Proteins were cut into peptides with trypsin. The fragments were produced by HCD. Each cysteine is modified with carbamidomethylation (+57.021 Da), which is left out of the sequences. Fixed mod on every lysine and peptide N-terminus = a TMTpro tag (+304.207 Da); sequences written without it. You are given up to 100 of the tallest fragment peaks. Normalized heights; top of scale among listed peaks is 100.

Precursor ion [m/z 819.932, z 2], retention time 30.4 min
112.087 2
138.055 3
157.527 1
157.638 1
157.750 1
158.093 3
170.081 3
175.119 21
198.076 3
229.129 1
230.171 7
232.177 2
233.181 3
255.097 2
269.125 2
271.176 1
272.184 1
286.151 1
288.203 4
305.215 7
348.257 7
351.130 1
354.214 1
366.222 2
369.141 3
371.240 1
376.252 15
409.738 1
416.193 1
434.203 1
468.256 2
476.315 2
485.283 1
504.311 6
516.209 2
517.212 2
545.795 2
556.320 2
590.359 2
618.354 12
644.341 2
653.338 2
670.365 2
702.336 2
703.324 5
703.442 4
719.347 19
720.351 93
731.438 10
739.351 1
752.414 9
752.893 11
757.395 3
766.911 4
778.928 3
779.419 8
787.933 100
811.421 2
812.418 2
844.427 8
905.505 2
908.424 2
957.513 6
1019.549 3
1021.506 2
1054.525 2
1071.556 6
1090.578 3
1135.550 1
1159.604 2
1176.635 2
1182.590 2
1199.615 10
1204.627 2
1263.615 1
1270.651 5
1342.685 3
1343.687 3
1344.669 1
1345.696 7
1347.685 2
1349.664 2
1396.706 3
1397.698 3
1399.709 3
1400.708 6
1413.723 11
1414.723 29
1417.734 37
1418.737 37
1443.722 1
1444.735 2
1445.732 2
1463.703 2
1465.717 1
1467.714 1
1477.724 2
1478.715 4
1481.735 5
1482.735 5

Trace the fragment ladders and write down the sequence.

Precursor neutral mass is 1637.849 Da (m/z 819.932, charge state 2+).

Take water plus a proton (19.018) as the start and read the y series from the C-terminus:
y1 175.119: +156.101 = R
y2 288.203: +113.084 = L/I
y ion 908.424: +620.221 = a gap that this step does not resolve
y ion 1021.506: +113.082 = L/I
y ion 1135.550: +114.044 = N
y ion 1263.615: +128.065 = Q
Remaining mass between the last y ion and MH+: 375.24 = A with the terminal +304.21

The b-ion series, read from the N-terminus, with a start of 1.007 (one proton):
b1 376.252: +375.245 = A with the terminal +304.21
b2 504.311: +128.059 = Q
b3 618.354: +114.043 = N
b4 731.438: +113.084 = L/I
b6 905.505: +174.067 = tentatively S + S
b7 1019.549: +114.044 = N
b8 1090.578: +71.029 = A
b9 1204.627: +114.049 = N
What is left from the last b ion to MH+ less water: 416.22 = a gap that this step does not resolve

Across the two ladders, b 1204.627 to the complement of y 288.203: 147.03 = M(+15.99)

Reading, N- to C-terminus: AQNL[174.067]NANM[+15.9949]LR (unresolved stretches are given as masses). Any L could be I.

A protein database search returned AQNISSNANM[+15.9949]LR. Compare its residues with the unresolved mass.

Gap 174.067 -> SS (174.064)
Whole peptide: calculated 1637.848 Da, measured 1637.849.

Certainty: high
Fragment matches: y1 (175.119), y2 (288.203), y8 (908.424), y9 (1021.506), y10 (1135.550), y11 (1263.615), b1 (376.252), b2 (504.311), b3 (618.354), b4 (731.438), b6 (905.505), b7 (1019.549), b8 (1090.578), b9 (1204.627), y1-NH3 (158.093), y2-NH3 (271.176), y3-CH4SO (371.240), y4-CH4SO (485.283), y5-CH4SO (556.320), y6-CH4SO (670.365), y7-CH4SO (757.395), y8-CH4SO (844.427), y9-CH4SO (957.513), y10-CH4SO (1071.556), y11-CH4SO (1199.615), a1 (348.257), a2 (476.315), a3 (590.359), a4 (703.442), a9 (1176.635), prec-CH4SO^2 (787.933), prec-NH3^2 (811.421), immonium R-NH3 (112.087), tag ion (305.215)